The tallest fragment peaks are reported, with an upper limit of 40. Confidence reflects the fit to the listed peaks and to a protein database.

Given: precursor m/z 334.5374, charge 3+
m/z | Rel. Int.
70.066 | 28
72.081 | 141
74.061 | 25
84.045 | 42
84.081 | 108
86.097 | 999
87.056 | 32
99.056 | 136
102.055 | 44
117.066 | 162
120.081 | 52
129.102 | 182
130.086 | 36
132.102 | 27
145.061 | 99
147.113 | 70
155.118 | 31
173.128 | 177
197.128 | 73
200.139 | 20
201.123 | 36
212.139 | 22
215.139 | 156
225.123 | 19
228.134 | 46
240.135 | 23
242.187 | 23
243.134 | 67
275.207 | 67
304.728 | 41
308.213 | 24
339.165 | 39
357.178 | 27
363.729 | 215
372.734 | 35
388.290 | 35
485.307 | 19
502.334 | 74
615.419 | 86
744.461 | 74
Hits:
#1 GSIEINIKK (prob. 99%)
Mods: none
Elemental formula: C44H80N12O14
Monoisotopic mass: 1000.5917 Da
Precursor mass error: -1.3 ppm
Explained intensity: 85%
Cleavages seen: 7 of 8
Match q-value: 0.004
Source protein: LIM and calponin homology domains-containing protein 1 (LIMCH1, Q9UPQ0)
Location: 610-618
Precursor neutral mass: 1000.590 Da
Order not fixed by the main ion series: G1-S2
Fragment annotation: 147.113: y1+ +K | 74.061: y1++ | 275.207: y2+ +K | 388.290: y3+ +I | 502.334: y4+ +N | 615.419: y5+ +I | 308.213: y5++ | 744.461: y6+ +E | 372.734: y6++ | 145.061: b2+ +GS | 129.102: y1-H2O+ | 130.086: y1-NH3+ | 485.307: y4-NH3+ | 363.729: y6-H2O++ | 240.135: b3-H2O+ | 117.066: a2+ | 173.128: SI-CO internal | 200.139: IN-CO internal | 201.123: SI internal | 215.139: IE-CO internal | 225.123: IE-H2O internal | 228.134: IN internal | 242.187: IK internal | 243.134: IE internal | 339.165: EIN-H2O internal | 357.178: EIN internal | 84.045: imm E-H2O | 84.081: imm K-NH3 | 86.097: imm L/I | 87.056: imm N | 102.055: imm E

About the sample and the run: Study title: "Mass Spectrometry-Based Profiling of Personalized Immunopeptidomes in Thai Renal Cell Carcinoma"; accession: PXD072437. Sample organism: Homo sapiens. Experimental condition: material: kidney tumour tissue; clinical group: renal cell carcinoma; extract: HLA class I immunopeptides (W6/32 immunoprecipitation); fraction: 1. No protease digestion was performed before the peptides were measured. Mass spectrometer used: Q Exactive HF.